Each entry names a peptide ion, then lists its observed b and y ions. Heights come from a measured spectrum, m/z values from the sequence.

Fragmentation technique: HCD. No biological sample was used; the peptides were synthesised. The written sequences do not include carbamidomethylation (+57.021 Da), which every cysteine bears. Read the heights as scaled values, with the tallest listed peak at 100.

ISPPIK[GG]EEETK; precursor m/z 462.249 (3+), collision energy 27
peak 147.113 I=3 y1
peak 201.123 I=16 b2
peak 248.160 I=9 y2
peak 377.203 I=3 y3
peak 395.229 I=2 b4
peak 439.217 I=2 y6^2
peak 506.246 I=3 y4
peak 544.285 I=20 y8^2
peak 592.812 I=100 y9^2
peak 635.288 I=7 y5
peak 636.328 I=13 y10^2
peak 877.426 I=4 y6
peak 990.510 I=2 y7
peak 1087.563 I=10 y8

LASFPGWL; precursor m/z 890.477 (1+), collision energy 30
peak 132.102 I=2 y1
peak 185.128 I=8 b2
peak 272.160 I=11 b3
peak 318.181 I=27 y2
peak 375.203 I=6 y3
peak 472.255 I=100 y4
peak 573.303 I=3 b6
peak 619.324 I=10 y5

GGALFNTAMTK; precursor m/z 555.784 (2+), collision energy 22
peak 147.113 I=3 y1
peak 186.087 I=22 b3
peak 248.160 I=11 y2
peak 299.171 I=28 b4
peak 379.201 I=8 y3
peak 446.240 I=14 b5
peak 450.238 I=5 y4
peak 463.244 I=19 y8^2
peak 498.763 I=8 y9^2
peak 551.286 I=8 y5
peak 560.283 I=2 b6
peak 661.330 I=2 b7
peak 665.329 I=41 y6
peak 732.367 I=2 b8
peak 812.397 I=100 y7
peak 863.408 I=3 b9
peak 925.481 I=16 y8
peak 964.456 I=2 b10

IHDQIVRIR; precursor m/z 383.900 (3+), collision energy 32
peak 175.119 I=20 y1
peak 251.150 I=13 b2
peak 272.190 I=1 y4^2
peak 288.203 I=6 y2
peak 328.732 I=4 y5^2
peak 392.761 I=56 y6^2
peak 444.304 I=1 y3
peak 450.275 I=100 y7^2
peak 494.236 I=6 b4
peak 518.804 I=41 y8^2
peak 543.373 I=3 y4
peak 656.457 I=3 y5
peak 784.515 I=1 y6

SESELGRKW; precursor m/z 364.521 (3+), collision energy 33
peak 205.097 I=9 y1
peak 217.082 I=59 b2
peak 273.661 I=4 y4^2
peak 330.203 I=36 y5^2
peak 333.192 I=7 y2
peak 394.724 I=8 y6^2
peak 438.240 I=26 y7^2
peak 489.293 I=4 y3
peak 502.762 I=3 y8^2
peak 546.315 I=94 y4
peak 659.399 I=100 y5
peak 788.441 I=14 y6
peak 875.473 I=4 y7

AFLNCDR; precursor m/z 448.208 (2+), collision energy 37
peak 175.119 I=70 y1
peak 219.113 I=28 b2
peak 290.146 I=8 y2
peak 332.197 I=1 b3
peak 450.177 I=22 y3
peak 564.219 I=90 y4
peak 677.304 I=100 y5
peak 824.372 I=4 y6

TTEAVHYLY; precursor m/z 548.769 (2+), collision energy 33
peak 182.081 I=78 y1
peak 203.103 I=100 b2
peak 295.165 I=19 y2
peak 320.158 I=12 b6^2
peak 332.145 I=8 b3
peak 401.690 I=9 b7^2
peak 403.182 I=11 b4
peak 458.229 I=5 y3
peak 498.245 I=2 y8^2
peak 502.251 I=7 b5
peak 595.287 I=56 y4
peak 639.310 I=40 b6
peak 694.356 I=12 y5
peak 765.393 I=24 y6
peak 802.373 I=30 b7
peak 894.436 I=43 y7
peak 915.457 I=9 b8
peak 995.483 I=9 y8